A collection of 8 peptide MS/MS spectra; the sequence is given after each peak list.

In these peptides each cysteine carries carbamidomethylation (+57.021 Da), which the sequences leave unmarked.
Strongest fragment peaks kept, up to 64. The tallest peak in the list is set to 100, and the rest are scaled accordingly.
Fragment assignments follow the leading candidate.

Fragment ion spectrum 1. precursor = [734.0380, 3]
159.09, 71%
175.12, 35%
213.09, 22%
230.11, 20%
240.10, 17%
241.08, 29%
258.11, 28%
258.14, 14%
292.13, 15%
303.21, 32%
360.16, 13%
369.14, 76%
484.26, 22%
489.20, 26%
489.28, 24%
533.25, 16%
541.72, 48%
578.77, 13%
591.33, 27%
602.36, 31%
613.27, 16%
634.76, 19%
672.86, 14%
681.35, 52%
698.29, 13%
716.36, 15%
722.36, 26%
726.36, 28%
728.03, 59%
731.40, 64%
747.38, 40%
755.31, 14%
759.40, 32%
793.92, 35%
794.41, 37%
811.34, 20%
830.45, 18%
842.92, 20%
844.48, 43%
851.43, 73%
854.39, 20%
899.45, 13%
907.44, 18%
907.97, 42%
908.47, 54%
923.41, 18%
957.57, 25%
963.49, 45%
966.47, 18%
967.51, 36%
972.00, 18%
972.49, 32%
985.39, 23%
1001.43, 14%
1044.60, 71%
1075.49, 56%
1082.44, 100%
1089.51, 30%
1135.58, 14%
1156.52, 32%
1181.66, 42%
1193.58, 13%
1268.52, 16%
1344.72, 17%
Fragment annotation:
175.12 y1
303.21 y2
489.28 y4
602.36 y5
731.40 y6
844.48 y7
957.57 y8
1044.60 y9
1181.66 y10
591.33 y10++
1344.72 y11
672.86 y11++
793.92 y13++
851.43 y14++
907.97 y15++
972.00 y16++
258.11 b2
842.92 y14-NH3++
899.45 y15-NH3++
963.49 y16-NH3++
240.10 b2-H2O
241.08 b2-NH3
369.14 b3-NH3
1001.43 b8-H2O
613.27 b10-H2O++
230.11 a2
728.03 precursor-H2O+++
258.14 int. EK
292.13 int. QY
794.41 y13++ M+1
908.47 y15++ M+1
972.49 y16++ M+1
Rank 1: QEQIDNQYHSLLELGEKR
Reliability: 99%
Modifications: none | Theoretical neutral mass: 2199.0920 Da | Protein's organism: Homo sapiens

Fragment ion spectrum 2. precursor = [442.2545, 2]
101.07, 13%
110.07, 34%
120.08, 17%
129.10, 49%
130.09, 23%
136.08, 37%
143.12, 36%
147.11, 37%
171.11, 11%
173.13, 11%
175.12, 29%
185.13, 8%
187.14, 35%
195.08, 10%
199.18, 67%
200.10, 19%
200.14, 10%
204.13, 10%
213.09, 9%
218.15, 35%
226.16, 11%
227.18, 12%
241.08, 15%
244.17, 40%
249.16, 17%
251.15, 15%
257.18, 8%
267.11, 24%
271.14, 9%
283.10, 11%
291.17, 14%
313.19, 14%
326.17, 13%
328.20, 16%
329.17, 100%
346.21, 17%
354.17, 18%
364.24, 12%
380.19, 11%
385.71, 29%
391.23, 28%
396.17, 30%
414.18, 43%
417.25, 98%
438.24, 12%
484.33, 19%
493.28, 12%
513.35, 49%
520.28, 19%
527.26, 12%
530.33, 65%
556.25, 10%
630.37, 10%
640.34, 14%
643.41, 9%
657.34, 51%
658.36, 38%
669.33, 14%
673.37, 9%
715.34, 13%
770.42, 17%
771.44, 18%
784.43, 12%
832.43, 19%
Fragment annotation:
147.11 y1
244.17 y2
391.23 y3
520.28 y4
657.34 y5
329.17 y5++
770.42 y6
385.71 y6++
227.18 b2
364.24 b3
493.28 b4
640.34 b5
129.10 y1-H2O
130.09 y1-NH3
226.16 y2-H2O
199.18 a2
380.19 int. LHE
396.17 int. HEF-H2O
414.18 int. HEF
527.26 int. LHEF
110.07 immonium H
120.08 immonium F
Rank 1: LLHEFPK
Reliability: 99%
Modifications: none | Theoretical neutral mass: 882.4963 Da | Protein's organism: Homo sapiens

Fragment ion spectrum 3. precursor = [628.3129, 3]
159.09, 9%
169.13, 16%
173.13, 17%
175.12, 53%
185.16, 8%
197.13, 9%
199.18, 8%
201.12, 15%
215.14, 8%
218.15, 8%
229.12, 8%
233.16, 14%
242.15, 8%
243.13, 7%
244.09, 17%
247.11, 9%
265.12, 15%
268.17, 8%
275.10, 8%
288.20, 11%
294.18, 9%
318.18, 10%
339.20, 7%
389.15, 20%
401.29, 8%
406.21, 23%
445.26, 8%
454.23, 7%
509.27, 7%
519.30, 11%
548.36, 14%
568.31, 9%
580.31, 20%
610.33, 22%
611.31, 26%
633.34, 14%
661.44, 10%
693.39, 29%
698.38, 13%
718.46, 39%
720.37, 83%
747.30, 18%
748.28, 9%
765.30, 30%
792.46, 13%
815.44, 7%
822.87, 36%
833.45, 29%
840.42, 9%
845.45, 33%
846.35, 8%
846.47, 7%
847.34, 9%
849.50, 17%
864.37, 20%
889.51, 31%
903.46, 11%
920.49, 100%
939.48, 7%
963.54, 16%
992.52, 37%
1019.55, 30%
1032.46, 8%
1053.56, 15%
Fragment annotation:
218.15 y2
406.21 y4
519.30 y5
633.34 y6
720.37 y7
833.45 y8
920.49 y9
1019.55 y10
244.09 b2
765.30 b7
864.37 b8
201.12 y2-NH3
815.44 y8-H2O
903.46 y9-NH3
747.30 b7-H2O
748.28 b7-NH3
847.34 b8-NH3
1032.46 b10-H2O
Rank 1: DQGSFTEVVSISNLGMAK
Reliability: 99%
Modifications: none | Theoretical neutral mass: 1881.9142 Da | Protein's organism: Homo sapiens

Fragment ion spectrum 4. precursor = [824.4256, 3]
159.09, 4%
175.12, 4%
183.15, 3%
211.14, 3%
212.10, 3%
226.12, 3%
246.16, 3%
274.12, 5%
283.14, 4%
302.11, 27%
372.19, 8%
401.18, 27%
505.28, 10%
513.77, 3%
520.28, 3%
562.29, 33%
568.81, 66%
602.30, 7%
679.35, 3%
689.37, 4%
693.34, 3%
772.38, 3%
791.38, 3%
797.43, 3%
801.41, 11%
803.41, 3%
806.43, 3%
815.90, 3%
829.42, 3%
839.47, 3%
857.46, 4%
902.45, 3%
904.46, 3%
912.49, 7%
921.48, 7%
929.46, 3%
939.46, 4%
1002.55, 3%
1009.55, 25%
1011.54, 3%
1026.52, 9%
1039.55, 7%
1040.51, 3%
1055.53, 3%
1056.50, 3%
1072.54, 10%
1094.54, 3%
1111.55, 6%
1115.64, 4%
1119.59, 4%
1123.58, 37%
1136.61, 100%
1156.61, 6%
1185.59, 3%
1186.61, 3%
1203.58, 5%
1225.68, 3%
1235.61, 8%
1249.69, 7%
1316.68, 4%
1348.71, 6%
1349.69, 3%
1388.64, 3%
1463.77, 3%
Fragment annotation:
175.12 y1
246.16 y2
801.41 y7
929.46 y8
1026.52 y9
513.77 y9++
1123.58 y10
562.29 y10++
689.37 b6
857.46 b8
1072.54 b10
1235.61 b11
1055.53 b10-NH3
Rank 1: YPALPFPASQYIPPQPSIEEAR
Reliability: 90%
Modifications: none | Theoretical neutral mass: 2470.2533 Da | Protein's organism: Homo sapiens

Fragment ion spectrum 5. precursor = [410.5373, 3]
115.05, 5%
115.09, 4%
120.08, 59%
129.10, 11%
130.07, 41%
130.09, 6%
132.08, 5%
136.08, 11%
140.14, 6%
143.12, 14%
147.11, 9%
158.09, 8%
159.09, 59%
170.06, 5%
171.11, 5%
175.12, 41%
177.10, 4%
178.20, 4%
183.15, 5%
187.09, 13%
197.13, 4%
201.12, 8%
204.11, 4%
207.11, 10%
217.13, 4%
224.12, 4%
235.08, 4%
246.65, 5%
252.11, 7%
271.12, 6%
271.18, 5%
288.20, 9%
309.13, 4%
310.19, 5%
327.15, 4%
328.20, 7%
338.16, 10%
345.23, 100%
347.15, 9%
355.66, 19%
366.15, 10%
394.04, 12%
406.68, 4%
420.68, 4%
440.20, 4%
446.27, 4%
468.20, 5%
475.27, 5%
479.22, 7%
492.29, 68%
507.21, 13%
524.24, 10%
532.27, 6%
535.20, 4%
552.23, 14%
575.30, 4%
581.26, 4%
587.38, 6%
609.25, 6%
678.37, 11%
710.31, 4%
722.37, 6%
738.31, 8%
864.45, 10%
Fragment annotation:
175.12 y1
288.20 y2
345.23 y3
492.29 y4
246.65 y4++
678.37 y5
864.45 y6
115.05 b2
366.15 b4
552.23 b5
738.31 b6
158.09 y1-NH3
271.18 y2-NH3
328.20 y3-NH3
475.27 y4-NH3
535.20 b5-NH3
338.16 a4
524.24 a5
710.31 a6
143.12 int. GI-CO
171.11 int. GI
224.12 int. NH-CO
252.11 int. NH
309.13 int. GNH
120.08 immonium F
159.09 immonium W
Rank 1: GGNHWWFGIR
Reliability: 98%
Modifications: none | Theoretical neutral mass: 1228.5890 Da

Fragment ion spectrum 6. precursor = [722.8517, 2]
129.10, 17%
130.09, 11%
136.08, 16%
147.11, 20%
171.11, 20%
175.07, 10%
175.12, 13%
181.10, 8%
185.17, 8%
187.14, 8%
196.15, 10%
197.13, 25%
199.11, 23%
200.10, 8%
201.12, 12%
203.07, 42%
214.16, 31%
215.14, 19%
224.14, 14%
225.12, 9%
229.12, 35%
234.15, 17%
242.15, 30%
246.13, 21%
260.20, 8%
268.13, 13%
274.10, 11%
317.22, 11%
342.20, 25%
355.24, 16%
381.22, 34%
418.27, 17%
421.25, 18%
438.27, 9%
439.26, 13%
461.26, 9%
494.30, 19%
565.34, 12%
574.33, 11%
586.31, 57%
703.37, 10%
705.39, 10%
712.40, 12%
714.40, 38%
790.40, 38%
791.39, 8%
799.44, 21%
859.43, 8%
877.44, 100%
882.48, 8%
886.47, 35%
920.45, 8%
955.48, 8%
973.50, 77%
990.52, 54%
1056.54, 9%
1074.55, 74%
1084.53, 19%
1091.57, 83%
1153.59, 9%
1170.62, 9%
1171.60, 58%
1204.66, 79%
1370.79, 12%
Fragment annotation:
147.11 y1
260.20 y2
317.22 y3
418.27 y4
565.34 y5
712.40 y6
799.44 y7
886.47 y8
973.50 y9
1074.55 y10
1171.60 y11
586.31 y11++
203.07 b2
274.10 b3
129.10 y1-H2O
130.09 y1-NH3
955.48 y9-H2O
1056.54 y10-H2O
1153.59 y11-H2O
175.07 a2
Rank 1: SDAPTSSSFFTGLK
Reliability: 99%
Modifications: none | Theoretical neutral mass: 1443.6882 Da | Protein's organism: Homo sapiens

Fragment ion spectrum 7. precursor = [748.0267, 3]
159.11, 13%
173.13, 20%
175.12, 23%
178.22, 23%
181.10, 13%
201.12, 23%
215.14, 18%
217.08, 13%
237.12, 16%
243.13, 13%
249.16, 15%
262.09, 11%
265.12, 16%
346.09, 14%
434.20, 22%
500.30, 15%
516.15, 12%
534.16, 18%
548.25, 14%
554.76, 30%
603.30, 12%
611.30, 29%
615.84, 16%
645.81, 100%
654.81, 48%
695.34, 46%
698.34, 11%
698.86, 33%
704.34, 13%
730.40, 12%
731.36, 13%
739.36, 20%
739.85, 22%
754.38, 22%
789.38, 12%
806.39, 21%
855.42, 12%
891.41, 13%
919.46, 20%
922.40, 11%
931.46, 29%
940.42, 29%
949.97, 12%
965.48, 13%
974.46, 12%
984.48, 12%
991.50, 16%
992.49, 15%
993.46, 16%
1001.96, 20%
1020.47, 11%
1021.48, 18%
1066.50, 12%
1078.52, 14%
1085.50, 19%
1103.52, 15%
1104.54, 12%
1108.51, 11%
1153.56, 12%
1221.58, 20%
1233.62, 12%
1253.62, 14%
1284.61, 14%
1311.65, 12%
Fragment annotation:
940.42 b9
1108.51 b11
554.76 b11++
1221.58 b12
611.30 b12++
654.81 b13++
704.34 b14++
1020.47 b20++
1284.61 y13-H2O
922.40 b9-H2O
645.81 b13-H2O++
695.34 b14-H2O++
346.09 int. DDD
Rank 1: HSASVGHTYPAISVVSTDDDLA
Reliability: 90%
Modifications: none | Theoretical neutral mass: 2241.0550 Da | Protein's organism: Homo sapiens

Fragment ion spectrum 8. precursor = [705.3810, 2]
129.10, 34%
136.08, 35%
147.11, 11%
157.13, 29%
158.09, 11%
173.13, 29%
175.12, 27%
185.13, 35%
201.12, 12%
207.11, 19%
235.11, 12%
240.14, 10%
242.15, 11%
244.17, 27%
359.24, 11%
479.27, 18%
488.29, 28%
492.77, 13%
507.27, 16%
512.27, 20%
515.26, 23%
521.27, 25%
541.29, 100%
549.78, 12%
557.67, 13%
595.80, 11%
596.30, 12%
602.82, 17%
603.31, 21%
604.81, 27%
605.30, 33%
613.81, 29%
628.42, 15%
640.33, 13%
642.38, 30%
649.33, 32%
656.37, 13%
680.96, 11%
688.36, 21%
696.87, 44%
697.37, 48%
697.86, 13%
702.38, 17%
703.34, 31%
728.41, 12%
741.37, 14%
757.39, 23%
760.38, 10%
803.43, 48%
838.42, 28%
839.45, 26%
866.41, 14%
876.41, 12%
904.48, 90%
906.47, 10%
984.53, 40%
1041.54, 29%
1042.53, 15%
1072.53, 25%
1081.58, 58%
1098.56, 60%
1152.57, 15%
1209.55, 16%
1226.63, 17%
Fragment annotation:
147.11 y1
244.17 y2
984.53 y9
492.77 y9++
1081.58 y10
541.29 y10++
185.13 b2
242.15 b3
129.10 y1-H2O
604.81 y12-NH3++
640.33 y13-NH3++
649.33 b8-H2O
157.13 a2
696.87 precursor-NH3++
697.37 precursor-NH3++ M+1
Rank 1: LAGSPPGSGQWKPK
Reliability: 90%
Modifications: none | Theoretical neutral mass: 1408.7463 Da | Protein's organism: Homo sapiens

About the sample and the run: Organism of origin: Homo sapiens. HEK-293T cells transfected with Flag-CDK4 or Flag empty vector for 48 h, NP-40 lysis, Flag M2-agarose immunoprecipitation, SDS-PAGE, in-gel digestion; Orbitrap Fusion Lumos LC-MS/MS. Protein cleavage by trypsin. MS/MS on Orbitrap Fusion Lumos, fragmentation by HCD.